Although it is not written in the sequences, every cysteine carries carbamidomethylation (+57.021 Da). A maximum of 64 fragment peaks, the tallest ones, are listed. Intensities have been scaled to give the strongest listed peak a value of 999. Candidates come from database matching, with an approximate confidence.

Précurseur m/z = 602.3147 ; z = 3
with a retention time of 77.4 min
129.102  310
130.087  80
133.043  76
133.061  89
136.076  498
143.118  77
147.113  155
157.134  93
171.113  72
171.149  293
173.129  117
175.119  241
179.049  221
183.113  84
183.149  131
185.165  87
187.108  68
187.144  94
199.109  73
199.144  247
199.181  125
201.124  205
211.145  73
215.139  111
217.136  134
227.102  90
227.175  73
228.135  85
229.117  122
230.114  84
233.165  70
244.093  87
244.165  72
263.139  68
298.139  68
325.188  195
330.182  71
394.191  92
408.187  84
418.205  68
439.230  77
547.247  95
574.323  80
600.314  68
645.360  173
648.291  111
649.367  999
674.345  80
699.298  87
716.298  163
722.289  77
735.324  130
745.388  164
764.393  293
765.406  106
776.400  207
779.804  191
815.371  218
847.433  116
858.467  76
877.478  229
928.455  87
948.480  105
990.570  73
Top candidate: DCKPTNVLIDPLTYR
Estimated confidence: firm
Also possible: none found
Molecular formula: C79H129N21O25S
Calculated monoisotopic mass: 1803.9189 Da
Precursor error: +1.9 ppm
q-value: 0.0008
Protein: Kinase, CMGC GSK (GL50803_009116, A8B7Q4)
Residues: 159-173
Protein's organism: Giardia intestinalis
Measured neutral mass: 1803.922 Da
Stretches of unproven order: D1-N6, P11-L12, T13-Y14
Fragment matches: 649.367 [y5+], 136.076 [imm Y], 764.393 [y6+], 175.119 [y1+], 877.478 [y7+], 815.371 [b7+], 325.188 [y5++], 716.298 [b6+], 928.455 [b8+], 408.187 [b7++], 439.230 [y3+], 133.043 [imm C(cam)], 990.570 [y8+]

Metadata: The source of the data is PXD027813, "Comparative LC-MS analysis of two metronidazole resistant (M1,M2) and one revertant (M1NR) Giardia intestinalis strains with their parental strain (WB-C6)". Source species: Giardia lamblia ATCC 50803. Proteins were digested with trypsin. The spectra come from Q Exactive Plus, and fragmentation was by HCD.